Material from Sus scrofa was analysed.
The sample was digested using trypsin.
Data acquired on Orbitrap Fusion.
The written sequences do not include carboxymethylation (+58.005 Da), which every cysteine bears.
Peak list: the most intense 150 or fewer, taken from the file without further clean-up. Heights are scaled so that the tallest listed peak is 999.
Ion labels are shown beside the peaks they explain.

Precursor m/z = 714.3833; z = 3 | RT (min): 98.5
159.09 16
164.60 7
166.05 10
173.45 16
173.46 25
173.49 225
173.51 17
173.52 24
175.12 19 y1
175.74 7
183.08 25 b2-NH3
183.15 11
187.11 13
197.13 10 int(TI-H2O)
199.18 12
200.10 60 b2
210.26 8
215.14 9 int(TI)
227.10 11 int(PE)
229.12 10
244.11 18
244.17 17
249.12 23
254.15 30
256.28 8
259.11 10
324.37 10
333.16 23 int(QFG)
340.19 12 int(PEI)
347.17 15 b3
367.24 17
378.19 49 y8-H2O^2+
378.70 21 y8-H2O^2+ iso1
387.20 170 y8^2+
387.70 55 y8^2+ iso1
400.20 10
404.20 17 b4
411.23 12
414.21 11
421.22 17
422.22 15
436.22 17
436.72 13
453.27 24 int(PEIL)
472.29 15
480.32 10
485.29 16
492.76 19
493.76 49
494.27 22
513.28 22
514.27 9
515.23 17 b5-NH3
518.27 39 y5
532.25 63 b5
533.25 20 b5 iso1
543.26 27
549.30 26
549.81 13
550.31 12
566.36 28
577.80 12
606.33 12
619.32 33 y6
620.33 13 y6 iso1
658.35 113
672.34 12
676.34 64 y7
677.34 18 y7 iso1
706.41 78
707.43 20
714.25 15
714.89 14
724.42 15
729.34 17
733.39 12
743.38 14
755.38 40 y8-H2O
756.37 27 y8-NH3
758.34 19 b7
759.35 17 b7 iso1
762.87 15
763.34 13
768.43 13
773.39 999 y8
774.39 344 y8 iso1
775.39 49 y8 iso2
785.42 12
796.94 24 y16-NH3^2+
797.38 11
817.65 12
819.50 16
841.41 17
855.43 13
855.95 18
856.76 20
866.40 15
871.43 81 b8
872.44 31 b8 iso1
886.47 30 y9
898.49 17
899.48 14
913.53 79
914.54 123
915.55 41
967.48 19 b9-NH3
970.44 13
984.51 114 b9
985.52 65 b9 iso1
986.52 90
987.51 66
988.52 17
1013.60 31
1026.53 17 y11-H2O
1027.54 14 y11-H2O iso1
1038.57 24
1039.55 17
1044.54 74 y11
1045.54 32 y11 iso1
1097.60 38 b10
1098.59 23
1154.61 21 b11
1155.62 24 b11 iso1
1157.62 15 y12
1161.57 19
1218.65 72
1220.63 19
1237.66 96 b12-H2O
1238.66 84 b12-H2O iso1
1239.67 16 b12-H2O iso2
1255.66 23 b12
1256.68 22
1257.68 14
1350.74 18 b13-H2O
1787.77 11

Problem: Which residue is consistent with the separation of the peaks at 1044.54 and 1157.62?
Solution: The spacing of 113.08 matches leucine or isoleucine (L/I), whose residue mass is 113.08.

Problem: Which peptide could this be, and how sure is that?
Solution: AQFGQPEILLGTIPGTGGTQR
Conf.: 99%

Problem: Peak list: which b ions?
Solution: b2, b3, b4, b5, b7, b8, b9, b10, b11 and b12.